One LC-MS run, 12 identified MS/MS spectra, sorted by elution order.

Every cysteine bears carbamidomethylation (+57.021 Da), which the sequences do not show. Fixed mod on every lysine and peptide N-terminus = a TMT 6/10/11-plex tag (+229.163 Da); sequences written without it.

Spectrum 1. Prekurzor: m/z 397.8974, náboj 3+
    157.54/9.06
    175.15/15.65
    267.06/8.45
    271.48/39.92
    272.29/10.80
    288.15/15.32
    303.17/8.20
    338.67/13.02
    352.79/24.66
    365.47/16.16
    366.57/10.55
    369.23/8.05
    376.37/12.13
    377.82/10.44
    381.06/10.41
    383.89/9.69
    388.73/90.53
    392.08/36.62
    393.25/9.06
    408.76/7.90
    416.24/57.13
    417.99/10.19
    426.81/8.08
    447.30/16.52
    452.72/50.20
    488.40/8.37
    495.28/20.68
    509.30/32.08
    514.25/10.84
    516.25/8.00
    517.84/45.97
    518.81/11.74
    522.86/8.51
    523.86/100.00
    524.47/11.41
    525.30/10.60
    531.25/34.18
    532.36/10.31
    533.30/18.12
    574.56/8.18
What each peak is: {"y1 +R": 175.15, "y2 +I": 288.15, "y4 +GA": 416.24, "y5 +D": 531.25, "b2 +RF": 533.30, "b4(2+) +QD": 388.73, "b6(2+) +GA": 452.72, "b7(2+) +I": 509.30, "b2-NH3": 516.25, "p-H2O(3+)": 392.08, "y5 M+1": 532.36}
Possible sequences: {"RFQDGAIR": "probable, 95%"}
PTMs: only the fixed ones
Calculated mass: 1190.6723 Da
Precursor mass error: -1.6 ppm
Taxon: Homo sapiens
Neutral mass: 1190.670 Da

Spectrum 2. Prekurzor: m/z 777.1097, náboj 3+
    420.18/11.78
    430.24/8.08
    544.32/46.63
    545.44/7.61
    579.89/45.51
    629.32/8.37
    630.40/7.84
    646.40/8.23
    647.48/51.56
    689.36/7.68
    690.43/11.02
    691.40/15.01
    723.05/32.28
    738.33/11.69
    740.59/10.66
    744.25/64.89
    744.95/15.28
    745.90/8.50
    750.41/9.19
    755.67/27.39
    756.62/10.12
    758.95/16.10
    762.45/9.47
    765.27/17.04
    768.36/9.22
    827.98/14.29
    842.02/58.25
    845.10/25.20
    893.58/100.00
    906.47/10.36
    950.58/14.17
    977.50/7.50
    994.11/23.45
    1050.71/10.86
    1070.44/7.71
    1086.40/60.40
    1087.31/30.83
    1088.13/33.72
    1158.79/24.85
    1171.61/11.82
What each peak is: {"y4": 647.48, "y7 +PGK": 1158.79, "y7(2+)": 579.89, "y12(2+)": 845.10, "y13(2+) +P": 893.58, "y14(2+) +N": 950.58, "y15(2+) +S": 994.11, "b2 +LS": 430.24, "b3 +N": 544.32, "b5 +PP": 738.33, "b8 +ATC": 1070.44, "b9 +T": 1171.61, "b12(2+) +PGK": 842.02, "b15(2+) +PSS": 977.50, "y4-H2O": 629.32, "b3 M+1": 545.44}
Possible sequences: {"LSNPPATCTPGKPSSK": "confident, 99%"}
PTMs: only the fixed ones
Calculated mass: 2328.3080 Da
Precursor mass error: -0.3 ppm
Taxon: Homo sapiens
Neutral mass: 2328.307 Da

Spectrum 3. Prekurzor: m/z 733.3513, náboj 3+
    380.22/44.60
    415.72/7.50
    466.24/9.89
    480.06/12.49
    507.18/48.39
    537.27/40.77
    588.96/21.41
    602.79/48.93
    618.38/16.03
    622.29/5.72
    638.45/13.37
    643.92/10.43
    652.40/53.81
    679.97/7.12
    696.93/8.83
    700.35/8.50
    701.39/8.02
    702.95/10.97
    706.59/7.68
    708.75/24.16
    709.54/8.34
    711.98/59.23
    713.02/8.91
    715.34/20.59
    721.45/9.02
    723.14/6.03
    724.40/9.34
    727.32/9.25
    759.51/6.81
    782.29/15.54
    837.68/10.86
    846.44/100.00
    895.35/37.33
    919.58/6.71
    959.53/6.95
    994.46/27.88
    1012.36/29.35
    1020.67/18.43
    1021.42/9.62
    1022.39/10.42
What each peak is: {"y4": 507.18, "y5 +D": 622.29, "y6 +C": 782.29, "y7 +L": 895.35, "y8 +V": 994.46, "b3 +KGD": 759.51, "b3(2+)": 380.22, "b4(2+) +A": 415.72, "b5 +E": 959.53, "b6(2+) +N": 537.27, "b7(2+) +M": 602.79, "b8(2+) +V": 652.40, "b9(2+) +L": 708.75, "b11(2+) +CD": 846.44, "b14(2+) +GCD": 1012.36, "b11-H2O(2+)": 837.68, "p-H2O(3+)": 727.32}
Possible sequences: {"KGDAENMVLCDGCDR": "confident, 99%"}
PTMs: only the fixed ones
Calculated mass: 2197.0332 Da
Precursor mass error: -0.5 ppm
Taxon: Homo sapiens
Neutral mass: 2197.032 Da

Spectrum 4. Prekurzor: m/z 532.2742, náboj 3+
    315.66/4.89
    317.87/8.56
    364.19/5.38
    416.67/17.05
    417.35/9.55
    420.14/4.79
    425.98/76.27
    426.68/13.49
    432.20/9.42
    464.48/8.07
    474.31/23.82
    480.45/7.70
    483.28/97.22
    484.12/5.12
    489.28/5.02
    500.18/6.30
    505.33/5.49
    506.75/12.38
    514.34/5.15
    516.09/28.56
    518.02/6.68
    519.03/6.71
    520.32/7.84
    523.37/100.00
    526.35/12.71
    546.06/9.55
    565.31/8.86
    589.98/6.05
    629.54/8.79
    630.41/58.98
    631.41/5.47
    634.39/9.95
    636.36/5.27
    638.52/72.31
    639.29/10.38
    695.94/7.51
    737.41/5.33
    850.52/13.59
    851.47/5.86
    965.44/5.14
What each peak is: {"y4": 565.31, "y5 +A": 636.36, "y6 +T": 737.41, "y8 +PM": 965.44, "y8(2+)": 483.28, "b2 +SD": 432.20, "b4 +VV": 630.41, "b7(2+) +PMT": 480.45, "b8(2+) +A": 516.09, "y8-H2O(2+)": 474.31, "b8-H2O(2+)": 506.75, "p-H2O(3+)": 526.35, "b4 M+1": 631.41}
Possible sequences: {"SDVVPMTAENFR": "probable, 90%"}
PTMs: only the fixed ones
Calculated mass: 1593.8024 Da
Precursor mass error: -1.0 ppm
Taxon: Homo sapiens
Neutral mass: 1593.801 Da

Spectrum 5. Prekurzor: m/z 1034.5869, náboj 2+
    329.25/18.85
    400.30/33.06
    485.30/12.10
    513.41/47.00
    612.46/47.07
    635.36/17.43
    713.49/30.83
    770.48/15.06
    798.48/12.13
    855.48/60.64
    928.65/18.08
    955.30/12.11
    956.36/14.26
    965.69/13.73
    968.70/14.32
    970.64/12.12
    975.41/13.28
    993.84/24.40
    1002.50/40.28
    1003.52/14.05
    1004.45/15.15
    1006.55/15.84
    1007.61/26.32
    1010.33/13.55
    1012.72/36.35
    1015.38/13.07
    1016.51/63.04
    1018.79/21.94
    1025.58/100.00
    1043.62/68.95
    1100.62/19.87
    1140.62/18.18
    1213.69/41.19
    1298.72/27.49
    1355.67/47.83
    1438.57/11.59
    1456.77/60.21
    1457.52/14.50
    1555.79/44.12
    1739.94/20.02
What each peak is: {"y4": 635.36, "y5 +Y": 798.48, "y6 +G": 855.48, "y7 +I": 968.70, "y9 +DG": 1140.62, "y11 +GT": 1298.72, "y12 +G": 1355.67, "y13 +T": 1456.77, "y14 +V": 1555.79, "y16 +AI": 1739.94, "b1 +V": 329.25, "b2 +A": 400.30, "b3 +I": 513.41, "b4 +V": 612.46, "b5 +T": 713.49, "b6 +G": 770.48, "b8 +GT": 928.65, "b9 +D": 1043.62, "b10 +G": 1100.62, "b11 +I": 1213.69, "y8-H2O": 1007.61, "a3": 485.30}
Possible sequences: {"VAIVTGGTDGIGYSTAK": "confident, 99%"}
PTMs: only the fixed ones
Calculated mass: 2067.1618 Da
Precursor mass error: -1.2 ppm
Taxon: Homo sapiens
Neutral mass: 2067.159 Da

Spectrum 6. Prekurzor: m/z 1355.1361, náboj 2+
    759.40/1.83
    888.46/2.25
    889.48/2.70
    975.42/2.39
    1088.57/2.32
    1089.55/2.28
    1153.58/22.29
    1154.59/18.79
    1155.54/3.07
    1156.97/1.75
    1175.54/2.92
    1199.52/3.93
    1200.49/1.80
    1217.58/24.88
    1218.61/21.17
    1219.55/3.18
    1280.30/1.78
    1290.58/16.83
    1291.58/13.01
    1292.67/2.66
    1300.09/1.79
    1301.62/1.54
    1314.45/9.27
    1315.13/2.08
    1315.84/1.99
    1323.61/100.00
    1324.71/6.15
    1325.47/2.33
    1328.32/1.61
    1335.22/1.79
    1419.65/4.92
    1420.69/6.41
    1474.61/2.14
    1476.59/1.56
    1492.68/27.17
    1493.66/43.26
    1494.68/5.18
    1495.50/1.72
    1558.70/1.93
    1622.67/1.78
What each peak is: {"y9": 1217.58, "y11 +SD": 1419.65, "b5": 759.40, "b6 +E": 888.46, "b7 +S": 975.42, "b8 +L": 1088.57, "b9 +S": 1175.54, "b10 +D": 1290.58, "b12 +SD": 1492.68, "y9-H2O": 1199.52, "b12-H2O": 1474.61, "y9 M+1": 1218.61, "b10 M+1": 1291.58}
Possible sequences: {"GWTGQESLSDSDPEM[+15.9949]WELLQR": "probable, 90%"}
PTMs: oxidation on M15
Calculated mass: 2708.2591 Da
Precursor mass error: -0.5 ppm
Taxon: Homo sapiens
Neutral mass: 2708.258 Da

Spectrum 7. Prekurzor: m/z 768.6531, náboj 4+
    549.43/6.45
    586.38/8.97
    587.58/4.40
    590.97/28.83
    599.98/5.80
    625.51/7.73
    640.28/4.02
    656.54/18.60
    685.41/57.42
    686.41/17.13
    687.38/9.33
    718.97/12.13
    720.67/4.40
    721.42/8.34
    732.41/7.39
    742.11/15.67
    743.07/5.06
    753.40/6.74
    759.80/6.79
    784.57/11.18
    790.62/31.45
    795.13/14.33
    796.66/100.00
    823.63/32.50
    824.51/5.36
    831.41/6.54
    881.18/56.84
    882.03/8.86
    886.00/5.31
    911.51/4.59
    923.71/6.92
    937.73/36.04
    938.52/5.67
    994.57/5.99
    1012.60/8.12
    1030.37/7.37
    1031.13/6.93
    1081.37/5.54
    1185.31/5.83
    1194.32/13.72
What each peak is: {"y6": 732.41, "y7 +V": 831.41, "y12(2+)": 795.13, "y13(2+) +G": 823.63, "y14(2+) +D": 881.18, "y15(2+) +I": 937.73, "y17(2+) +TW": 1081.37, "y17(3+)": 721.42, "y19(2+) +PE": 1194.32, "y19(3+)": 796.66, "b4": 586.38, "b5 +V": 685.41, "b7 +PE": 911.51, "b8 +T": 1012.60, "b10(2+) +WI": 656.54, "b8-H2O": 994.57, "b13(2+) or y19-H2O(3+)": 790.62, "b5 M+1": 686.41}
Possible sequences: {"ADGIVPETWIDGPKDTSVEDALER": "probable, 90%"}
PTMs: only the fixed ones
Calculated mass: 3070.5865 Da
Precursor mass error: -1.0 ppm
Taxon: Homo sapiens
Neutral mass: 3070.583 Da

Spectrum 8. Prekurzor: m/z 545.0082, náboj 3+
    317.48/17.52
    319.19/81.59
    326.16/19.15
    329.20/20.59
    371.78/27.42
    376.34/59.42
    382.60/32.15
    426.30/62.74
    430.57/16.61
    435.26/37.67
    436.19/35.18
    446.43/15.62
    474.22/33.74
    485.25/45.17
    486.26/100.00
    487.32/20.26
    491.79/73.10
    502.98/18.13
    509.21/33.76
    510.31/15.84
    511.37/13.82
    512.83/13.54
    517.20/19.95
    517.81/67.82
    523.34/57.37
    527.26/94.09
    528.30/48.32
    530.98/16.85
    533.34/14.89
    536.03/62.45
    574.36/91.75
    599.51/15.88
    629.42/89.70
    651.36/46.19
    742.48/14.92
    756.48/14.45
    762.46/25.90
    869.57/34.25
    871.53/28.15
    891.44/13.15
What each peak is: {"y1 +K": 376.34, "y2 +M[+15.9949]": 523.34, "y3 +Q": 651.36, "y3(2+)": 326.16, "b5": 756.48, "b6 +L": 869.57, "b6(2+)": 435.26, "b7(2+) +L": 491.79, "b9(2+) +QM[+15.9949]": 629.42, "b6-H2O(2+)": 426.30}
Possible sequences: {"LQIATLLQM[+15.9949]K": "confident, 99%"}
PTMs: oxidation on M9
Calculated mass: 1632.0050 Da
Precursor mass error: -1.4 ppm
Taxon: Homo sapiens
Neutral mass: 1632.003 Da

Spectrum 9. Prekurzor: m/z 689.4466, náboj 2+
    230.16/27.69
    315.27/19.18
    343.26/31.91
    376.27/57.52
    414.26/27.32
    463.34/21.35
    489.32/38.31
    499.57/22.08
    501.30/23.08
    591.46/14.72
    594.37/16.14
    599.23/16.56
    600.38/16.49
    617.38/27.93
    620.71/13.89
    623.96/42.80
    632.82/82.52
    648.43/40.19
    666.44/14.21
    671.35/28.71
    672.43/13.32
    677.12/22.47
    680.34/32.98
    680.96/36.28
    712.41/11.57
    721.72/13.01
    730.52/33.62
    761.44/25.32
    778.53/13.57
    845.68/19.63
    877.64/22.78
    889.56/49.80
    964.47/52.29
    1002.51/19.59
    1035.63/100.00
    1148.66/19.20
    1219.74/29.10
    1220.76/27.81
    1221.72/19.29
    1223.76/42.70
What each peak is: {"y1 +K": 376.27, "y2 +L": 489.32, "y3 +Q": 617.38, "y4 +L": 730.52, "y5 +F": 877.64, "y6 +S": 964.47, "y7 +A": 1035.63, "b1 +I": 343.26, "b2 +A": 414.26, "b3 +S": 501.30, "b4 +F": 648.43, "b5 +L": 761.44, "b6 +Q": 889.56, "b7 +L": 1002.51, "a1": 315.27, "p-H2O(2+)": 680.34}
Possible sequences: {"IASFLQLK": "confident, 99%"}
PTMs: only the fixed ones
Calculated mass: 1376.8797 Da
Precursor mass error: -0.8 ppm
Taxon: Homo sapiens
Neutral mass: 1376.879 Da

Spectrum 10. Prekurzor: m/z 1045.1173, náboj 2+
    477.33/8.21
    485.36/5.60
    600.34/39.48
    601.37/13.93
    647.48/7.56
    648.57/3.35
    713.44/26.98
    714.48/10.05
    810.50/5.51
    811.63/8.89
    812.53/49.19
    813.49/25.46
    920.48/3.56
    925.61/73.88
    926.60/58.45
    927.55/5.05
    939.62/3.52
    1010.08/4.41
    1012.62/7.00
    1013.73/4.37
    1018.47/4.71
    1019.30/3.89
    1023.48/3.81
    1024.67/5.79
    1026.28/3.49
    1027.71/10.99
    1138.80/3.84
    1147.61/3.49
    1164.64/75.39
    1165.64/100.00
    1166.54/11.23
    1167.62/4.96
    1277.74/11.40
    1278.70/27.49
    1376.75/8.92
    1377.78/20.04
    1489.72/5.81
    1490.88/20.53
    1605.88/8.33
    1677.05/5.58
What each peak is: {"y2 +TK": 477.33, "y4 +GI": 647.48, "y5 +Y": 810.50, "y6 +E": 939.62, "y8 +PQ": 1164.64, "y9 +I": 1277.74, "y10 +V": 1376.75, "b3 +ALA": 485.36, "b4 +D": 600.34, "b5 +I": 713.44, "b6 +V": 812.53, "b7 +I": 925.61, "y8-NH3": 1147.61, "b4 M+1": 601.37, "y4 M+1": 648.57, "b5 M+1": 714.48, "b6 M+1": 813.49}
Possible sequences: {"ALADIVIPQEYGITK": "confident, 99%"}
PTMs: only the fixed ones
Calculated mass: 2088.2236 Da
Precursor mass error: -1.7 ppm
Taxon: Homo sapiens
Neutral mass: 2088.220 Da

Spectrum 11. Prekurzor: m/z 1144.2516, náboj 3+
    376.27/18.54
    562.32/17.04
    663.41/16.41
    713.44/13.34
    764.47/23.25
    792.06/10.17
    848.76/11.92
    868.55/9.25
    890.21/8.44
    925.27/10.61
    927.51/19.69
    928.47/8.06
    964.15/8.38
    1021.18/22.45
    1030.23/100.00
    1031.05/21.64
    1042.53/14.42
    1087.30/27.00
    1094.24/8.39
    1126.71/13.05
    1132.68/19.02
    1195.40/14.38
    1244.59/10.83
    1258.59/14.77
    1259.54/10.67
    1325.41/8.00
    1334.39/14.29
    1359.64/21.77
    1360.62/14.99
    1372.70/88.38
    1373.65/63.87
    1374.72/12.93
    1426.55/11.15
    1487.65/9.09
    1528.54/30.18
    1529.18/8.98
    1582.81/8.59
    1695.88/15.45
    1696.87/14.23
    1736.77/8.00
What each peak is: {"y1 +K": 376.27, "y3 +GE": 562.32, "y4 +T": 663.41, "y5 +T": 764.47, "y6 +Y": 927.51, "y7 +D": 1042.53, "y9 +DT": 1258.59, "y10 +T": 1359.64, "y11 +Q": 1487.65, "y13(2+) +TF": 868.55, "y14(2+) +L": 925.27, "y16(2+) +PL": 1030.23, "y17(2+) +Q": 1094.24, "b4": 713.44, "b9": 1244.59, "b10 +Q": 1372.70, "b12 +PL": 1582.81, "b12(2+)": 792.06, "b13 +L": 1695.88, "b13(2+)": 848.76, "b17(2+)": 1087.30, "b19(2+) +DT": 1195.40, "b21(2+) +DY": 1334.39, "b25(2+)": 1528.54, "y16-H2O(2+)": 1021.18, "b14-H2O(2+)": 890.21, "b21-H2O(2+)": 1325.41, "y6 M+1": 928.47, "y9 M+1": 1259.54, "y10 M+1": 1360.62, "b10 M+1": 1373.65, "b13 M+1": 1696.87}
Possible sequences: {"ALWLSDNQSQPLLTFQTDTDYTTGEK": "confident, 99%"}
PTMs: only the fixed ones
Calculated mass: 3429.7346 Da
Precursor mass error: -0.5 ppm
Taxon: Homo sapiens
Neutral mass: 3429.733 Da

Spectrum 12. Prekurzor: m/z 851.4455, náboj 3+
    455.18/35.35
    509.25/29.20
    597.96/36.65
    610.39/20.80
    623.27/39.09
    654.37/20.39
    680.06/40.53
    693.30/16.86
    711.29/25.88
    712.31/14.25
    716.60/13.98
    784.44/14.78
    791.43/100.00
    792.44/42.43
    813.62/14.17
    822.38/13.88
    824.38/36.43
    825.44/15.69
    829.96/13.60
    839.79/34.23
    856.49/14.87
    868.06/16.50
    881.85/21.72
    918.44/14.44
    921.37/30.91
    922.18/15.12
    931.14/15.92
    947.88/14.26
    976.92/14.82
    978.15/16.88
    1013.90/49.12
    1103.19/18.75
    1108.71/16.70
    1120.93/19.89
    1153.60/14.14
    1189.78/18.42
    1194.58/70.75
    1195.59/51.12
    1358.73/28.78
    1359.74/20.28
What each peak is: {"y4": 509.25, "y5 +T": 610.39, "y6 +T": 711.29, "y7 +L": 824.38, "y10 +PSW": 1194.58, "y10(2+)": 597.96, "y11(2+) +L": 654.37, "y15(2+)": 881.85, "y16(2+) +V": 931.14, "b5": 791.43, "b9(2+)": 623.27, "b10 +L": 1358.73, "b10(2+)": 680.06, "b14(2+)": 921.37, "b19(2+)": 1189.78, "y6-H2O": 693.30, "y6 M+1": 712.31, "b5 M+1": 792.44, "y7 M+1": 825.44, "y10 M+1": 1195.59, "b10 M+1": 1359.74}
Possible sequences: {"SEFVVPDLELPSWLTTGNYR": "probable, 90%"}
PTMs: only the fixed ones
Calculated mass: 2551.3161 Da
Precursor mass error: -0.6 ppm
Taxon: Homo sapiens
Neutral mass: 2551.315 Da

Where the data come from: Species: Homo sapiens. The sample: fraction: 18. Enzyme used for proteolysis: trypsin. MS instrument: Orbitrap Fusion Lumos | fragmentation: CID. Fragment m/z values are accurate only to about 0.5.